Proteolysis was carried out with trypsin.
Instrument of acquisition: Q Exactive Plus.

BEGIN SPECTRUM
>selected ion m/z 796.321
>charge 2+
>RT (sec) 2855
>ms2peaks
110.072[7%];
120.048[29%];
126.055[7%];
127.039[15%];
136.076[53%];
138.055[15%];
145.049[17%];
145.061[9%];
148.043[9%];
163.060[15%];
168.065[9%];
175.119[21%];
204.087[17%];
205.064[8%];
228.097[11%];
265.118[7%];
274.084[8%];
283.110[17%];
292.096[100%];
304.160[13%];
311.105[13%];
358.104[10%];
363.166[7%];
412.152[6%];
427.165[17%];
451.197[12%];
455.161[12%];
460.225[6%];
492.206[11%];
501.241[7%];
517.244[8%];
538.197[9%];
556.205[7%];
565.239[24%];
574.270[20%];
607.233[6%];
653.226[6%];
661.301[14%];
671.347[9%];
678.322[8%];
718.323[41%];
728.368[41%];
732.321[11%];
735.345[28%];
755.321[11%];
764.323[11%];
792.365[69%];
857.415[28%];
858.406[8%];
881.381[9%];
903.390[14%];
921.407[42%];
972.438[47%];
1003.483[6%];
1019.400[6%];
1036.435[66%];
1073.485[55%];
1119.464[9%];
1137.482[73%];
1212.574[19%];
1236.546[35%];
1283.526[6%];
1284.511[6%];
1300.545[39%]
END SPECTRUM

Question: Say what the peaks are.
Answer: {"175.119": "y1", "304.160": "y2", "451.197": "y3", "565.239": "y4", "678.322": "y5", "735.345": "y6", "792.365": "y7", "921.407": "y8", "1036.435": "y9", "1137.482": "y10", "1300.545": "y11", "145.061": "b2", "292.096": "b3", "455.161": "b4", "556.205": "b5", "501.241": "y4-CH4SO", "661.301": "y5-NH3", "671.347": "y6-CH4SO", "718.323": "y6-NH3", "728.368": "y7-CH4SO", "857.415": "y8-CH4SO", "903.390": "y8-H2O", "972.438": "y9-CH4SO", "1019.400": "y9-NH3", "1073.485": "y10-CH4SO", "1119.464": "y10-H2O", "1236.546": "y11-CH4SO", "1283.526": "y11-NH3", "228.097": "b3-CH4SO", "274.084": "b3-H2O", "492.206": "b5-CH4SO", "538.197": "b5-H2O", "607.233": "b6-CH4SO", "653.226": "b6-H2O", "427.165": "a4", "764.323": "prec-CH4SO^2", "205.064": "int GM[Oxidation]", "265.118": "int YT", "283.110": "int M[Oxidation]Y-CO", "311.105": "int M[Oxidation]Y", "412.152": "int M[Oxidation]YT", "136.076": "imm(Y)"}

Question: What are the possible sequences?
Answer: SGM[Oxidation]YTDEGGLNM[Oxidation]ER 0.99
Likely co-fragmented peptide: GGGGGGYGSGGSSYGSGGGSYGSGGGGGGGR/3 at m/z 795.32, with y6 460.225, y7 517.244, y8 574.270, y11 881.381